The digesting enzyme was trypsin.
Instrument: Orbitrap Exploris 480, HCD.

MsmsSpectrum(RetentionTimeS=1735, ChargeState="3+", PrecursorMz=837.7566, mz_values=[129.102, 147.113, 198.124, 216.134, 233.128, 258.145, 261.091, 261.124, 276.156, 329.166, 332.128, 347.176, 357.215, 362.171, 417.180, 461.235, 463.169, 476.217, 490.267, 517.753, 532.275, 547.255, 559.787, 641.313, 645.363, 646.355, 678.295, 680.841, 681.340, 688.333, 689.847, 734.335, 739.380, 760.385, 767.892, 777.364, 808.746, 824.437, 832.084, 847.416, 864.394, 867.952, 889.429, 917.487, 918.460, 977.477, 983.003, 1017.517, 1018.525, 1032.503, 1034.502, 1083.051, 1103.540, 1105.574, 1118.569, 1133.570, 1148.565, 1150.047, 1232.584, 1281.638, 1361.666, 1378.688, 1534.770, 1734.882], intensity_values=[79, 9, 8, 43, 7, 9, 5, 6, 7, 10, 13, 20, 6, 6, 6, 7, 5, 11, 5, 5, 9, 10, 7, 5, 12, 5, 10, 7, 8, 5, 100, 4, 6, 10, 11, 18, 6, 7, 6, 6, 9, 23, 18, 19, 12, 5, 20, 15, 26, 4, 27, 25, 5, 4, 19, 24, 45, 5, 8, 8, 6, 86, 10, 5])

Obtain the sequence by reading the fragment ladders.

The uncharged mass of the precursor at m/z 837.7566 (3+) is 2510.248 Da.

y ladder as read from the C-terminus, with water plus a proton (19.018) as the base:
y1 147.113: +128.095 = K
y2 276.156: +129.043 = E
y4 461.235: +185.079 = maybe A + N, or G + Q; order not shown
y5 532.275: +71.040 = A
y6 645.363: +113.088 = L/I
y7 760.385: +115.022 = D
y8 889.429: +129.044 = E
y9 1017.517: +128.088 = K
y10 1118.569: +101.052 = T
y11 1281.638: +163.069 = Y
y12 1378.688: +97.050 = P
y? 1534.770: +156.082 = maybe R, or G + V; order not shown
y? 1734.882: +200.112 = maybe L/I + S, or T + V; order not shown
Subtracting the last y ion from MH+: 776.37 = an unread stretch

The b ions, taken from the N-terminus, build up from a proton (1.007):
b2 216.134: +215.127 = maybe K + S; order not shown
b3 347.176: +131.042 = M
b4 476.217: +129.041 = E
b5 547.255: +71.038 = A
b6 678.295: +131.040 = M
b7 777.364: +99.069 = V
b8 864.394: +87.030 = S
b9 977.477: +113.083 = L/I
b10 1034.502: +57.025 = G
b11 1133.570: +99.068 = V

Putting the steps together: [215.127 Da]MEAMVSLGVPYTKEDLA[185.079 Da]EK. This is not a full sequence. L stands for leucine or isoleucine, which have the same mass.

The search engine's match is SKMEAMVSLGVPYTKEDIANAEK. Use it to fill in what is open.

SK weighs 215.127, for the gap of 215.127.
NA weighs 185.080, for the gap of 185.079.
Its calculated mass is 2510.240 Da, and the precursor gives 2510.248.

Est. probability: 99%
Peak labels:
147.113: y1
276.156: y2
461.235: y4
532.275: y5
645.363: y6
760.385: y7
889.429: y8
1017.517: y9
1118.569: y10
559.787: y10 2+
1281.638: y11
641.313: y11 2+
1378.688: y12
689.847: y12 2+
739.380: y13 2+
1534.770: y14
767.892: y14 2+
824.437: y15 2+
1734.882: y16
867.952: y16 2+
917.487: y17 2+
983.003: y18 2+
1018.525: y19 2+
1148.565: y21 2+
808.746: y22 3+
216.134: b2
347.176: b3
476.217: b4
547.255: b5
678.295: b6
777.364: b7
864.394: b8
977.477: b9
1034.502: b10
517.753: b10 2+
1133.570: b11
129.102: y1-H2O
258.145: y2-H2O
1361.666: y12-NH3
680.841: y12-H2O 2+
681.340: y12-NH3 2+
198.124: b2-H2O
329.166: b3-H2O
688.333: b13-H2O 2+
1105.574: a11
832.084: precursor-NH3 3+
233.128: PY-CO internal
261.091: ME internal
261.124: PY internal
332.128: MEA internal
357.215: VSLG internal
362.171: PYT internal
463.169: MEAM internal
490.267: PYTK internal
734.335: PYTKED internal